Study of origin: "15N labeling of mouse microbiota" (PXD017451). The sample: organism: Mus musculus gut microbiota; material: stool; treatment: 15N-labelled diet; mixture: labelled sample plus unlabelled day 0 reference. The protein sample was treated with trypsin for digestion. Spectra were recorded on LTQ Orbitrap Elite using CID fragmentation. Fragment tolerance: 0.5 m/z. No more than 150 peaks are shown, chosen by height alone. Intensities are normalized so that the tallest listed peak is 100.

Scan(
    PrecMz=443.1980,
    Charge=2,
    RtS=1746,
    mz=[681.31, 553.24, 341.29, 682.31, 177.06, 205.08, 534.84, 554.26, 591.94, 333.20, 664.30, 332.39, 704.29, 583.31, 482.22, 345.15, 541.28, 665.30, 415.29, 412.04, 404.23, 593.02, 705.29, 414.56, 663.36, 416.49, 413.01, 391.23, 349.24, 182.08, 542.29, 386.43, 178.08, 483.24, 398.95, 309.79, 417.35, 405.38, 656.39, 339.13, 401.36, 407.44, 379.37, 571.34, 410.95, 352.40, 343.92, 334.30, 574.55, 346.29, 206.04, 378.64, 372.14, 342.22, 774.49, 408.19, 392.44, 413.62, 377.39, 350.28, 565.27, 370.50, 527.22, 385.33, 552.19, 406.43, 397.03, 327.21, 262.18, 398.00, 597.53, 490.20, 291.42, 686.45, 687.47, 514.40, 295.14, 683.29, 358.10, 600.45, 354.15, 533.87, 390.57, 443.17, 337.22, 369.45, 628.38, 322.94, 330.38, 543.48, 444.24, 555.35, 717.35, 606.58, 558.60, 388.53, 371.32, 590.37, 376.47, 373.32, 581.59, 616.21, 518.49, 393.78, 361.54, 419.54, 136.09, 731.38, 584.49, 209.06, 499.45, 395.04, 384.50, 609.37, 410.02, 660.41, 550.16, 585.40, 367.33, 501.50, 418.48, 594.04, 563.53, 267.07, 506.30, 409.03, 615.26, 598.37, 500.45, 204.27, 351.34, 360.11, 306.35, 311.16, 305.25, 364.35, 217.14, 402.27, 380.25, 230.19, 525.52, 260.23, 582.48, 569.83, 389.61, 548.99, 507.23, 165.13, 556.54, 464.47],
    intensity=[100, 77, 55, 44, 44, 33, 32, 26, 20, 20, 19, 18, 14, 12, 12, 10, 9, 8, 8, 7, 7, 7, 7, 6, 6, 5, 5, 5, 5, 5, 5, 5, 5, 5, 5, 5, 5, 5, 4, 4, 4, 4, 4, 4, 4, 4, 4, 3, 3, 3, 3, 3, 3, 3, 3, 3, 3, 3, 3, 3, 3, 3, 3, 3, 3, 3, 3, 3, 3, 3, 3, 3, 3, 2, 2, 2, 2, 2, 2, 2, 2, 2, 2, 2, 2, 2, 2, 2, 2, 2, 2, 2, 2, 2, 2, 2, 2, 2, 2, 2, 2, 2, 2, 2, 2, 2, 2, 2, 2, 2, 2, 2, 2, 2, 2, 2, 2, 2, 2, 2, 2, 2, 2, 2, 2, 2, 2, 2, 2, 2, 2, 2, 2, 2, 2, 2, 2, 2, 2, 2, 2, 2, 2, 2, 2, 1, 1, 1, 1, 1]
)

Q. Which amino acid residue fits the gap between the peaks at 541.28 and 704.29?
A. The peaks are 163.01 apart, matching tyrosine (Y) with residue mass 163.06.

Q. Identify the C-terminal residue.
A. Y (tyrosine).

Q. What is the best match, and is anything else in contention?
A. GFQAHYY, 99%

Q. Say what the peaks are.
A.
a2	177.06
y1	182.08
b2	205.08
b3	333.20
y5^2	341.29
y2	345.15
b4	404.23
y3	482.22
y3 iso1	483.24
b5	541.28
y4	553.24
y4 iso1	554.26
y5-NH3	664.30
y5-NH3 iso1	665.30
y5	681.31
y5 iso1	682.31
b6	704.29
b6 iso1	705.29